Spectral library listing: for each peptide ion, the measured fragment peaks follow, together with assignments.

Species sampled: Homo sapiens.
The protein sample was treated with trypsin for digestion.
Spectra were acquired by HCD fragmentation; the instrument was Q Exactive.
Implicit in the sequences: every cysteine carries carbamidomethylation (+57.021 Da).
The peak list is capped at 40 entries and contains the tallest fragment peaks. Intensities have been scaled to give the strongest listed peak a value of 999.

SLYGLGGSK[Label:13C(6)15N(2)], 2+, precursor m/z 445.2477
1. 104.053 <11>
2. 120.081 <16>
3. 128.108 <31>
4. 136.076 <351> imm Y
5. 137.104 <19>
6. 137.117 <49> y1-18
7. 143.118 <23>
8. 155.128 <34> y1
9. 167.056 <31>
10. 173.129 <999> a2
11. 181.140 <11>
12. 193.098 <11> internal YG-28
13. 201.124 <146> b2
14. 217.138 <19>
15. 221.092 <31> internal YG
16. 224.150 <18> y2-18
17. 225.044 <12>
18. 242.160 <53> y2
19. 249.160 <17>
20. 299.181 <71> y3
21. 306.666 <15>
22. 338.191 <18> y4-18
23. 342.999 <10>
24. 344.195 <12>
25. 345.192 <20> y7(2+)
26. 356.203 <179> y4
27. 359.029 <155>
28. 420.226 <12>
29. 469.287 <85> y5
30. 491.274 <10>
31. 507.259 <13>
32. 508.300 <14> y6-18
33. 517.245 <13>
34. 526.309 <305> y6
35. 535.256 <14>
36. 535.364 <14>
37. 649.411 <15>
38. 671.358 <35> y7-18
39. 688.369 <14>
40. 689.372 <542> y7
P(correct): 0.99

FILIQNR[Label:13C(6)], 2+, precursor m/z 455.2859
1. 101.072 <71> imm Q
2. 120.081 <716> imm F
3. 129.102 <105>
4. 137.116 <127>
5. 147.113 <73>
6. 155.128 <81>
7. 159.092 <109>
8. 159.113 <630>
9. 169.134 <118>
10. 181.139 <94> y1
11. 185.165 <219>
12. 187.108 <190>
13. 197.130 <116>
14. 199.181 <221> internal IL-28
15. 207.113 <77>
16. 227.175 <76> internal IL
17. 233.165 <876> a2
18. 261.161 <160> b2
19. 269.171 <123>
20. 272.930 <71>
21. 295.181 <74> y2
22. 322.691 <224>
23. 385.188 <78>
24. 423.241 <158> y3
25. 482.302 <101>
26. 503.270 <84>
27. 532.335 <163>
28. 536.329 <387> y4
29. 537.324 <84>
30. 547.322 <105>
31. 644.376 <289>
32. 648.396 <66>
33. 649.309 <82>
34. 649.409 <999> y5
35. 682.401 <358>
36. 683.395 <70>
37. 696.432 <243>
38. 760.449 <103>
39. 762.495 <92> y6
40. 795.479 <106>
P(correct): 0.99

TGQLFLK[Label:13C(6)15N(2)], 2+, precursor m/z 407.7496
1. 101.072 <227> imm Q
2. 120.081 <228> imm F
3. 129.053 <120>
4. 131.082 <253> a2
5. 136.049 <78>
6. 137.104 <278>
7. 137.117 <296> y1-18
8. 141.067 <79> b2-18
9. 143.119 <77>
10. 149.024 <999>
11. 155.127 <383> y1
12. 159.077 <295> b2
13. 167.035 <327>
14. 167.799 <80>
15. 172.488 <71>
16. 185.115 <161>
17. 186.088 <173> internal GQ
18. 187.144 <139>
19. 215.139 <295>
20. 242.150 <85> internal QL
21. 243.134 <247>
22. 261.161 <90> internal LF
23. 268.211 <282> y2
24. 279.159 <179>
25. 287.135 <98> b3
26. 299.175 <151>
27. 367.193 <79>
28. 400.216 <86> b4
29. 415.280 <226> y3
30. 494.666 <77>
31. 528.363 <303> y4
32. 588.352 <94>
33. 639.395 <197> y5-17
34. 656.416 <141> y5
35. 713.442 <419> y6
P(correct): 0.99

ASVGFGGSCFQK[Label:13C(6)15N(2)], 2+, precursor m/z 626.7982
1. 120.081 <533> imm F
2. 131.082 <113> a2
3. 136.076 <193>
4. 155.128 <143> y1
5. 157.098 <183>
6. 159.077 <245> b2
7. 159.113 <200>
8. 166.050 <130>
9. 167.082 <138>
10. 177.103 <157>
11. 183.077 <352>
12. 185.093 <238>
13. 187.108 <94>
14. 200.104 <401>
15. 205.098 <115>
16. 233.165 <223>
17. 235.145 <158>
18. 240.135 <283> b3-18
19. 244.130 <91> internal SVG
20. 261.160 <307>
21. 266.153 <189>
22. 283.186 <104> y2
23. 315.167 <147> b4
24. 430.257 <138> y3
25. 441.257 <114>
26. 447.232 <147>
27. 526.796 <223>
28. 569.315 <405>
29. 590.286 <101> y4
30. 682.401 <147>
31. 734.338 <223> y6
32. 759.412 <91>
33. 769.432 <500>
34. 791.361 <914> y7
35. 868.501 <190>
36. 893.455 <494>
37. 938.427 <316> y8
38. 955.533 <208>
39. 995.451 <835> y9
40. 1052.585 <999>
P(correct): 0.99